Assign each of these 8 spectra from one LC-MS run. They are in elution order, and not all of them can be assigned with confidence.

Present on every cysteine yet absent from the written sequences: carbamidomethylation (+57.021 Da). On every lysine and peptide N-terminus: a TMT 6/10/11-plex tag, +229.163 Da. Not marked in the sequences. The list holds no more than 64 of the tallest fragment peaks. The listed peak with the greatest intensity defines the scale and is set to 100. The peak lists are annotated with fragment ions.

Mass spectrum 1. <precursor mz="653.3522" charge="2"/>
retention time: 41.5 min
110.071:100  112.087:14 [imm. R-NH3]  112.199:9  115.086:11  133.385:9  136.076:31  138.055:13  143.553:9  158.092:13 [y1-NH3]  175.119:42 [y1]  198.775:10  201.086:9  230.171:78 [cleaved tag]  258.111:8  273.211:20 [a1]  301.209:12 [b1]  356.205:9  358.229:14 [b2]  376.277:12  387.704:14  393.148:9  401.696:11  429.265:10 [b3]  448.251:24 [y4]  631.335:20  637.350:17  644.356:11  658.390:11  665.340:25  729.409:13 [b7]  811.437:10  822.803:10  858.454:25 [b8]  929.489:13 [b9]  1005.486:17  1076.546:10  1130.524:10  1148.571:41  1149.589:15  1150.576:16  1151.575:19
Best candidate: AGAAGTAEATTR (0.90)
From protein: Basal cell adhesion molecule (BCAM, A0A8C0RAP6)
Residues whose order the peaks leave open: A4-A7

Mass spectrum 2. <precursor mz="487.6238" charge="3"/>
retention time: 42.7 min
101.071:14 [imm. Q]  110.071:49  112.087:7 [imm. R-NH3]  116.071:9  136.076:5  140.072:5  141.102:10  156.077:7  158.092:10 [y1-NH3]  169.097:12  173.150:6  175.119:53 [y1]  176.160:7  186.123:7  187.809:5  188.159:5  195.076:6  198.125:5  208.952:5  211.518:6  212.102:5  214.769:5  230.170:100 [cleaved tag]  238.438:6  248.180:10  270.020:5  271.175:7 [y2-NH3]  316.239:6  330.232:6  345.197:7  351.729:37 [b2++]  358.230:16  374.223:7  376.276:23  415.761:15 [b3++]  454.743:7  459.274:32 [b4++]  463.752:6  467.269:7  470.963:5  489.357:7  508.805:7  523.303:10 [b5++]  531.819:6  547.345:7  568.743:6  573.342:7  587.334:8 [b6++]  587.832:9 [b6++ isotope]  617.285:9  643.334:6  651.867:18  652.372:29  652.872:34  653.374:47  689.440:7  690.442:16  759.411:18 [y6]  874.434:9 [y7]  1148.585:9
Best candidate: KDQSQQLR (0.95)
From protein: Golgi membrane protein 1 (GOLM1, A0A8P0N4I4)
Residues whose order the peaks leave open: none

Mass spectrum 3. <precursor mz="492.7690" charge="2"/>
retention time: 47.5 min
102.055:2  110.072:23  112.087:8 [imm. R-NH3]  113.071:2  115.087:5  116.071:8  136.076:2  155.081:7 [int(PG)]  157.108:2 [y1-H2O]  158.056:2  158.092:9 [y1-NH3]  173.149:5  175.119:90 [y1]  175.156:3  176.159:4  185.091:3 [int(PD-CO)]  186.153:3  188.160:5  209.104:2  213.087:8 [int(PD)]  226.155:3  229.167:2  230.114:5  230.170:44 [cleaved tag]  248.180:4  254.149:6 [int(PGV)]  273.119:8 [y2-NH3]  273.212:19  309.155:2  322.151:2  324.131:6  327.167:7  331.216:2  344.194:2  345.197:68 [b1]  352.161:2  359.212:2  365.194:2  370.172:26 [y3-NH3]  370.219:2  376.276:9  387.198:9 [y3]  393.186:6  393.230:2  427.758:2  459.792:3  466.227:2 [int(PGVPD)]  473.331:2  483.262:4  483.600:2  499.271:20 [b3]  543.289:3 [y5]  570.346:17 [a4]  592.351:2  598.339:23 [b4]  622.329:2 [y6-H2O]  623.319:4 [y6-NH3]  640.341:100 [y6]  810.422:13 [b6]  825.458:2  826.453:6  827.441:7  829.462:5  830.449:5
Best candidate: DPGVPDR (0.60)

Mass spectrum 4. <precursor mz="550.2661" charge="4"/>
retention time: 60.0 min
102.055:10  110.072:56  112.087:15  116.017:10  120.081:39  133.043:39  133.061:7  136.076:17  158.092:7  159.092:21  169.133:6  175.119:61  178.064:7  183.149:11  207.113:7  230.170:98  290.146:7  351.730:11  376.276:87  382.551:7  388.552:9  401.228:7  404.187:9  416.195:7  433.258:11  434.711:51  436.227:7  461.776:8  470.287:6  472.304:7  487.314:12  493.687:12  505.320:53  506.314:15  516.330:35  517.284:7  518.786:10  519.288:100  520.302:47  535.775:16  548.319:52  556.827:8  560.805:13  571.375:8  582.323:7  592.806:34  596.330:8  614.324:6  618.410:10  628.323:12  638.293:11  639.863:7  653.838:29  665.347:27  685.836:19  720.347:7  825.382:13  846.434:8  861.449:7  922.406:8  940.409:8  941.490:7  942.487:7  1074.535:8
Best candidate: unknown

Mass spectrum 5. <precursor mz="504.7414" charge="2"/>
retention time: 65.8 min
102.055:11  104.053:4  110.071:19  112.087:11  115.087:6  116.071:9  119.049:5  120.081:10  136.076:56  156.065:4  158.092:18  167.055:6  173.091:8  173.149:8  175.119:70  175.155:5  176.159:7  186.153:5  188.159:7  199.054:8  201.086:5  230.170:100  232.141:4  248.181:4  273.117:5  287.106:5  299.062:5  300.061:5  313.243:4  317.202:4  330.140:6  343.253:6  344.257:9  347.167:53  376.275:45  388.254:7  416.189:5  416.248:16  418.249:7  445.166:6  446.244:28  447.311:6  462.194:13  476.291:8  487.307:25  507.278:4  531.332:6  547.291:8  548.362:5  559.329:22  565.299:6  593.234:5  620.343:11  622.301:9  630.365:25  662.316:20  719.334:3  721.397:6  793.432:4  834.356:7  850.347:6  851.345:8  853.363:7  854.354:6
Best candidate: unknown

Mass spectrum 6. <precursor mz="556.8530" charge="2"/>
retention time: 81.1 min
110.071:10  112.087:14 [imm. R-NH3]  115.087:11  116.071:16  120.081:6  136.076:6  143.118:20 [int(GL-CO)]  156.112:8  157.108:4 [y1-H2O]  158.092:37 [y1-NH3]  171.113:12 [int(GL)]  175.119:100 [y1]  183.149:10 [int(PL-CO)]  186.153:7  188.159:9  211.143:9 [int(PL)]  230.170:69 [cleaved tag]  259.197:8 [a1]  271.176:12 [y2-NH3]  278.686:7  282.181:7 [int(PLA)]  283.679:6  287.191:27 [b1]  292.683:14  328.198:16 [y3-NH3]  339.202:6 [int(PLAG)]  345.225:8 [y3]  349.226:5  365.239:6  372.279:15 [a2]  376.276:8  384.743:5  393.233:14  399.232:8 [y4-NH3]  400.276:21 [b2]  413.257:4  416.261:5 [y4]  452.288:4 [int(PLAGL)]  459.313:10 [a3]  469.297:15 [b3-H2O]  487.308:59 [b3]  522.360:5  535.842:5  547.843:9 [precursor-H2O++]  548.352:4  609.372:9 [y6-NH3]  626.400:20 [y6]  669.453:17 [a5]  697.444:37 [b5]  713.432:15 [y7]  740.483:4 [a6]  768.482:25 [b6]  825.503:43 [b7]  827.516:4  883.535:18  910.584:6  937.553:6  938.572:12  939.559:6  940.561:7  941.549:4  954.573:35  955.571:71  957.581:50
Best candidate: GLSPLAGLR (0.95)
Residues whose order the peaks leave open: P4-L5

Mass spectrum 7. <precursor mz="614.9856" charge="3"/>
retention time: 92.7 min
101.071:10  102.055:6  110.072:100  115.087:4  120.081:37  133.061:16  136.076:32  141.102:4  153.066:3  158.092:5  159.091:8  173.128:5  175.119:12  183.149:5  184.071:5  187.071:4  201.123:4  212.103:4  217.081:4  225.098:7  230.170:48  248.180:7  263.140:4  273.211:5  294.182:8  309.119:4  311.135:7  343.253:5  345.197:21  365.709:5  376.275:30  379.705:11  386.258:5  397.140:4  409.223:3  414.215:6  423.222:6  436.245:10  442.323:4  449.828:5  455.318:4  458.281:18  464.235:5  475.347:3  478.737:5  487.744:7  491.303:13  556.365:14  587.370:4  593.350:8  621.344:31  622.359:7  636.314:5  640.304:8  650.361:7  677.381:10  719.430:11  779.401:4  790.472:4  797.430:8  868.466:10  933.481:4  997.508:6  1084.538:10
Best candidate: unassigned

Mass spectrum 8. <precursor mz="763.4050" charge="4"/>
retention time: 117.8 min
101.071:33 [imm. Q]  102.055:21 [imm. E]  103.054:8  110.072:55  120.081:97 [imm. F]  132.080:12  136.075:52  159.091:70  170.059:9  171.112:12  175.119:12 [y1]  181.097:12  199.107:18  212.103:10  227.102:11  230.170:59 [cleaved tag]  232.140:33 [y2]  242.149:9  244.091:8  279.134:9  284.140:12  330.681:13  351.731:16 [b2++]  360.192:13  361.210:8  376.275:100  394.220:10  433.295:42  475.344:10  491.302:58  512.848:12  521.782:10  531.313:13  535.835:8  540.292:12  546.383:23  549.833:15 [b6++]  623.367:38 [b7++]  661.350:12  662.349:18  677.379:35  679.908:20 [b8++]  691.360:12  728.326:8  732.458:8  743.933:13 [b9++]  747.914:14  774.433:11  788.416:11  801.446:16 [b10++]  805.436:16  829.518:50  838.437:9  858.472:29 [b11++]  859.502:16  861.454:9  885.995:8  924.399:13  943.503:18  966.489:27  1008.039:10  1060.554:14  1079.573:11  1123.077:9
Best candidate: KDPEGLFLQDNIVAEFSVDENGR (0.65)

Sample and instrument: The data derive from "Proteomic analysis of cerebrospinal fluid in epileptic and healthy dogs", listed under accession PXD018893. The sample is from Canis lupus familiaris. Sample conditions: material: cerebrospinal fluid. The protease here was trypsin. Instrument | Q Exactive Plus.